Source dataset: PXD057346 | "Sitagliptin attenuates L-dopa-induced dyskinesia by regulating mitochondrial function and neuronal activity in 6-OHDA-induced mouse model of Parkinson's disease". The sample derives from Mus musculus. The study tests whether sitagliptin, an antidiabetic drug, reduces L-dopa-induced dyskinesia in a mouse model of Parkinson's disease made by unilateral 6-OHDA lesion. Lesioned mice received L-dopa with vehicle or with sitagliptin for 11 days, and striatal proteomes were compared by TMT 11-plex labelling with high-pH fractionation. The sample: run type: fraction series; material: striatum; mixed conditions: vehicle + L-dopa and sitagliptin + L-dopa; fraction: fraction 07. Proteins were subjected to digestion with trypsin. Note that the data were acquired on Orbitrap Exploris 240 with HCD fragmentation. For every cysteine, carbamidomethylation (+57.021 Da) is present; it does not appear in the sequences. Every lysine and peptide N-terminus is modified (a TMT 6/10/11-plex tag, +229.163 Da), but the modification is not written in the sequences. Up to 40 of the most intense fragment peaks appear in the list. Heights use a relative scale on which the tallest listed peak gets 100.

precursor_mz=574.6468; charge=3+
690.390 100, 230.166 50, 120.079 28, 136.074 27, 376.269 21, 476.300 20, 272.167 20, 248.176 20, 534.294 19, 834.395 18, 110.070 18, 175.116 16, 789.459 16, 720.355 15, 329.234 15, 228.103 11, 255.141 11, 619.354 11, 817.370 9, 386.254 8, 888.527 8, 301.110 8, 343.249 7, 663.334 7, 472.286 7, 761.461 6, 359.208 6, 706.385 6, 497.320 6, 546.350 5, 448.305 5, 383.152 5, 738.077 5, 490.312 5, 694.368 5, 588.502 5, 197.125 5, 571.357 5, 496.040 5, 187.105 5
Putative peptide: VFVDVVNGEYVPR (0.99)
Modifications: only the fixed ones
Monoisotopic mass: 1720.9351 Da
Intensity explained: 71%
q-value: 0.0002
Protein: Unconventional prefoldin RPB5 interactor (Uri1, Q3TLD5)
Protein positions: 391-403
Protein's organism: Mus musculus
Precursor neutral mass: 1720.919 Da
Order not shown by the fragments: V3-D4, Y10-V11
Annotation:
690.390 100 b4, 230.166 50 tag ion, 120.079 28 imm. F, 136.074 27 imm. Y, 376.269 21 unassigned, 476.300 20 b2, 272.167 20 y2, 248.176 20 unassigned, 534.294 19 y4, 834.395 18 y7, 110.070 18 unassigned, 175.116 16 y1, 789.459 16 b5, 720.355 15 y6, 329.234 15 b1, 228.103 11 unassigned, 255.141 11 y2-NH3, 619.354 11 unassigned, 817.370 9 y7-NH3, 386.254 8 unassigned, 888.527 8 b6, 301.110 8 internal NGE, 343.249 7 unassigned, 663.334 7 y5, 472.286 7 unassigned, 761.461 6 a5, 359.208 6 unassigned, 706.385 6 unassigned, 497.320 6 unassigned, 546.350 5 unassigned, 448.305 5 a2, 383.152 5 unassigned, 738.077 5 unassigned, 490.312 5 unassigned, 694.368 5 unassigned, 588.502 5 unassigned, 197.125 5 internal VP, 571.357 5 unassigned, 496.040 5 unassigned, 187.105 5 unassigned